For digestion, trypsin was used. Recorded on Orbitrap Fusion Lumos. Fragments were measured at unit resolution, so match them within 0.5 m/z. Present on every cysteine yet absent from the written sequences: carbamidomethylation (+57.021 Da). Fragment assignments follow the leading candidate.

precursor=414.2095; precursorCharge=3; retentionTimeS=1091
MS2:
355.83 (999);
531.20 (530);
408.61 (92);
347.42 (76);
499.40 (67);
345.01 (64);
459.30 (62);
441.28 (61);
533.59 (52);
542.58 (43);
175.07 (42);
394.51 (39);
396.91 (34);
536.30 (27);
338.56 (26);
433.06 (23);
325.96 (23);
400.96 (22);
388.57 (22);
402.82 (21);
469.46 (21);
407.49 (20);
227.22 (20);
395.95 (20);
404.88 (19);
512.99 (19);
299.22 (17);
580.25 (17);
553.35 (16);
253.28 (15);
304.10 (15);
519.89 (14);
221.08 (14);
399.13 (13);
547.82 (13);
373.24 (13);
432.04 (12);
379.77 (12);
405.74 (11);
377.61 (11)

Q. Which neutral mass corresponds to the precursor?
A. The expression (m/z − 1.00728) × 3 evaluates to 1239.607 Da.

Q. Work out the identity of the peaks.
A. 355.83 = y5(2+), 531.20 = b5, 408.61 = parent-H2O(3+), 499.40 = y8(2+), 441.28 = y3, 175.07 = y1, 469.46 = b8(2+)

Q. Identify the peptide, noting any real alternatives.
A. SRGDDLRHER
Reliability: 99%